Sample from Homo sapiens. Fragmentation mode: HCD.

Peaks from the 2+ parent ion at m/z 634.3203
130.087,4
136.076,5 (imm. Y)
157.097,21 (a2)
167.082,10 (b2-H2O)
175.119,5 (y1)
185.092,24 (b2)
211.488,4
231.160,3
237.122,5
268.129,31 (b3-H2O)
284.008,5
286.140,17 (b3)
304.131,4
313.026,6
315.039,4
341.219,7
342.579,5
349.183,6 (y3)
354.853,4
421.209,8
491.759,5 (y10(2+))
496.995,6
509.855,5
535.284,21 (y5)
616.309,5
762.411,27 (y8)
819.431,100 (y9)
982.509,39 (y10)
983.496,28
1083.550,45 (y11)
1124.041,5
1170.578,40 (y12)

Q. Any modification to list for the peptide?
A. No.

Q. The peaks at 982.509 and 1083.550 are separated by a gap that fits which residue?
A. The residue matching the gap of 101.041 is threonine (T), residue mass 101.048.

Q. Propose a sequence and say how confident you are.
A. PSTYGGGLSVSSR [very strong, 99%]